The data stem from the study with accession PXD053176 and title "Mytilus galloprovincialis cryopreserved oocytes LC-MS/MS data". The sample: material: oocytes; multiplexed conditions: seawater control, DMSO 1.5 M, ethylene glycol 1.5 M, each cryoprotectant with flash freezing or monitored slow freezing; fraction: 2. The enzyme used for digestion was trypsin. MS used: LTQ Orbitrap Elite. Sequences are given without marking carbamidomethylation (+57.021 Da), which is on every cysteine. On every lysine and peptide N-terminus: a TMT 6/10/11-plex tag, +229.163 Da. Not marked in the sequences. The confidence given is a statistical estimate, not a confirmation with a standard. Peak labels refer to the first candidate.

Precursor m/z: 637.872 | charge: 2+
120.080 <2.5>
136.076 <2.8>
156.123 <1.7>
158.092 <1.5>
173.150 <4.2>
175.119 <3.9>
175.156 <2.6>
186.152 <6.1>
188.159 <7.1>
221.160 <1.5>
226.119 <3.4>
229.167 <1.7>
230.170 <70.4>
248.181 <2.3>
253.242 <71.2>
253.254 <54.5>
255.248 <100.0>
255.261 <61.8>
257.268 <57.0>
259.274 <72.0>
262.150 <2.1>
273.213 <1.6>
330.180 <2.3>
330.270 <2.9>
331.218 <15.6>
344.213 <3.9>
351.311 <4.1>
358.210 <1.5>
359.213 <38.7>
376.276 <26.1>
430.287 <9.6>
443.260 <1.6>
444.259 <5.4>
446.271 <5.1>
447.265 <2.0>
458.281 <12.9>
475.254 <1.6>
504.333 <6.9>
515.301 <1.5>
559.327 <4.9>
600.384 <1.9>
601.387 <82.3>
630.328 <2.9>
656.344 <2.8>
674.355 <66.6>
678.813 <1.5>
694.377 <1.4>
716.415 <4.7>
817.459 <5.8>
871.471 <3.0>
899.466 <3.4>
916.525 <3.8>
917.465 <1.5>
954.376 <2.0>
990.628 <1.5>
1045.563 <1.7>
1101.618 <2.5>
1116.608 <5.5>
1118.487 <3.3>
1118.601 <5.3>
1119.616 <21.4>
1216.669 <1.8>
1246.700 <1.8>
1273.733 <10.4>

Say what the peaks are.
y1 376.28; y2 504.33; y3 601.39; y4 716.42; y5 817.46; y6 916.53; b1 359.21; b2 458.28; b3 559.33; b4 674.36; b6 899.47; b4-H2O 656.34; a1 331.22; a2 430.29; a6 871.47; whole tag 230.17

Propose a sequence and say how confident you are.
EVTDPQK
Probability correct: 0.99

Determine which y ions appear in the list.
y1, y2, y3, y4, y5 and y6.

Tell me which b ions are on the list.
b1, b2, b3, b4 and b6.